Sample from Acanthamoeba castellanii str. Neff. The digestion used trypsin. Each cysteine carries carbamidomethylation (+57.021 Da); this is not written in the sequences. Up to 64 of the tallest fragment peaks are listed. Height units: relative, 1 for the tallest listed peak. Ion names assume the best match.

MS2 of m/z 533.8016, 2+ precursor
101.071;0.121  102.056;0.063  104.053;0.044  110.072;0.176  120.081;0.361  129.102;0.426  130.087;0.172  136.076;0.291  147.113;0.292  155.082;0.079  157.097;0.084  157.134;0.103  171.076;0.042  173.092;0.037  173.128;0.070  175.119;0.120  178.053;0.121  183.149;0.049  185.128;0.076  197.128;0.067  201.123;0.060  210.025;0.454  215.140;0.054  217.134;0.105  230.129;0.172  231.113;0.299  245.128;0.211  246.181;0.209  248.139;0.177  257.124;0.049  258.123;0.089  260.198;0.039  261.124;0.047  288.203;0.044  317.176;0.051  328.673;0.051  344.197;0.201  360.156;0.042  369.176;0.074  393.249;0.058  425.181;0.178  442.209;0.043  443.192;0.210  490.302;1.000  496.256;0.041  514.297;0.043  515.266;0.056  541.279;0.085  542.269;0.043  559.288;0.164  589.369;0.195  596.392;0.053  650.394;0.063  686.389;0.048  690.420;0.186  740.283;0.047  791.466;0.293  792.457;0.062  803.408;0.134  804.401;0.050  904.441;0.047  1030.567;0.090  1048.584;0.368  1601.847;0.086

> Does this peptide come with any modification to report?
No modification to report.

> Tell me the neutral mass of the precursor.
M = (m/z − 1.00728) × 2 = 1065.589 Da.

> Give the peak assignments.
101.071  a1
120.081  imm. F
129.102  y1-H2O
130.087  y1-NH3
147.113  y1
246.181  y2
248.139  a2
258.123  b2-H2O
344.197  internal VPF
360.156  b3-NH3
393.249  y3
490.302  y4
559.288  b5-H2O
589.369  y5
690.420  y6
791.466  y7
803.408  b7-H2O

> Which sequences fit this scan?
QFTTVPFVK
Confidence: 99%

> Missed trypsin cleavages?
None.